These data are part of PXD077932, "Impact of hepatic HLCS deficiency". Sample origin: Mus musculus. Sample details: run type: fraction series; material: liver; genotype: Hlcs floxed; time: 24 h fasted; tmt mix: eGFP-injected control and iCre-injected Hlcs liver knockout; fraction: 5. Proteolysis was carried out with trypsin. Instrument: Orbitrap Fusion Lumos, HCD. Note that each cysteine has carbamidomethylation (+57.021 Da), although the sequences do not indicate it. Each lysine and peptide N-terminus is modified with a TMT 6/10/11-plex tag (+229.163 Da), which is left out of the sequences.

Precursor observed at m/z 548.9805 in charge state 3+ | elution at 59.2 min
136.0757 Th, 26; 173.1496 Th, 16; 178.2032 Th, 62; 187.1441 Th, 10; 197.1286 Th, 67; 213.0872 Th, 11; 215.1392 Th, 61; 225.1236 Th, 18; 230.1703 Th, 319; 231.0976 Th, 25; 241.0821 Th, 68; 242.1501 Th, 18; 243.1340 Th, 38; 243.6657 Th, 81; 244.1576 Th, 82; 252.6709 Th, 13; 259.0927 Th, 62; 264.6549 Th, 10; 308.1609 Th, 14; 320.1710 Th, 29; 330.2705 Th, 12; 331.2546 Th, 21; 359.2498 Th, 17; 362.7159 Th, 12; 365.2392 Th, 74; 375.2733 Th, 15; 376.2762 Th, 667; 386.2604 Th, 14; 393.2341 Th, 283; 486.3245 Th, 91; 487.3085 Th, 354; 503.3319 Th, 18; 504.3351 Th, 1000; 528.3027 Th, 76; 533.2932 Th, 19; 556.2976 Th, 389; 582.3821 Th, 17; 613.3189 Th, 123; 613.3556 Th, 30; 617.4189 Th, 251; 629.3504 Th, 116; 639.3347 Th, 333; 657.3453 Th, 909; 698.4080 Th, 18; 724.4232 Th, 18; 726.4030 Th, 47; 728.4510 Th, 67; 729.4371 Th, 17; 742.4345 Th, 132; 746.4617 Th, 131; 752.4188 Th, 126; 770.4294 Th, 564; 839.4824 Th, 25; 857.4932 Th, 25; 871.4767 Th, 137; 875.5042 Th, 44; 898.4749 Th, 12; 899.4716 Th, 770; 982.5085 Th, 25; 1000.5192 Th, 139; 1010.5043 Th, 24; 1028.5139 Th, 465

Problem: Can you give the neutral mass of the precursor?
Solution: Using (m/z − 1.00728) × 3, the mass is 1643.920 Da.

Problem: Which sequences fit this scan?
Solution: YYTLEEIQK, 99%

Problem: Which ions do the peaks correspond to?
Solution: 504.3351 is y2+ | 657.3453 is b3+ | 899.4716 is b5+ | 376.2762 is y1+ | 770.4294 is b4+ | 1028.5139 is b6+ | 556.2976 is b2+ | 487.3085 is y2-NH3+ | 639.3347 is b3-H2O+ | 230.1703 is whole tag | 393.2341 is b1+ | 617.4189 is y3+ | 1000.5192 is a6+ | 871.4767 is a5+ | 742.4345 is a4+ | 746.4617 is y4+ | 752.4188 is b4-H2O+ | 629.3504 is a3+ | 486.3245 is y2-H2O+ | 244.1576 is y2-NH3++ | 528.3027 is a2+ | 365.2392 is a1+ | 241.0821 is int EE-H2O | 197.1286 is int TL-H2O | 728.4510 is y4-H2O+ | 259.0927 is int EE | 215.1392 is int TL | 875.5042 is y5+ | 243.1340 is int LE | 136.0757 is Y immonium | 231.0976 is int EE-CO | 857.4932 is y5-H2O+ | 1010.5043 is b6-H2O+ | 225.1236 is int LE-H2O | 242.1501 is int IQ | 359.2498 is y1-NH3+ | 729.4371 is y4-NH3+ | 252.6709 is y2++ | 187.1441 is int TL-CO

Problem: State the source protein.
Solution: Cytochrome b5 (Cyb5a, P56395), residues 11 to 19.